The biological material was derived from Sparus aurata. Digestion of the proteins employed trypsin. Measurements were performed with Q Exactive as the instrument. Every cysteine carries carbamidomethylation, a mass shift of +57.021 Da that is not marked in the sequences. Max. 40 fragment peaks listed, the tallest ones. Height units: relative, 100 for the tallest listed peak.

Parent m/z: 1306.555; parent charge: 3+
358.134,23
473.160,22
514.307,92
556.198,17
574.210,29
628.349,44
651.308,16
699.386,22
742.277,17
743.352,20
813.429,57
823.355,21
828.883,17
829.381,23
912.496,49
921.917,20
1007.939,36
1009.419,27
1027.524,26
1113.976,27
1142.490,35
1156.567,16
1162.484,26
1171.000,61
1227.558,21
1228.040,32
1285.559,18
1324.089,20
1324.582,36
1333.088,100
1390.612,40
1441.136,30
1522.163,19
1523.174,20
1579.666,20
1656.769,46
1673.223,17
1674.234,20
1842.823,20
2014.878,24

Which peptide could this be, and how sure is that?
NDQDTWDYTNPNLGGPDGDADGNGSNAEDVNANPNKR (confidence 0.99)

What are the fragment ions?
358.134 = b3 | 473.160 = b4 | 514.307 = y4 | 556.198 = b5-H2O | 574.210 = b5 | 628.349 = y5 | 699.386 = y6 | 742.277 = b6-H2O | 743.352 = y14++ | 813.429 = y7 | 828.883 = y16++ | 829.381 = y16++ isotope | 912.496 = y8 | 921.917 = y18++ | 1007.939 = y20++ | 1027.524 = y9 | 1113.976 = y22++ | 1142.490 = y23++ | 1156.567 = y10 | 1162.484 = y24-NH3++ | 1171.000 = y24++ | 1324.089 = y27-H2O++ | 1324.582 = y27-NH3++ | 1333.088 = y27++ | 1522.163 = y30++ | 1579.666 = y31++ | 1656.769 = y16 | 1842.823 = y18 | 2014.878 = y20

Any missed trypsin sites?
The count is 1, after K36.

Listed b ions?
b3, b4 and b5.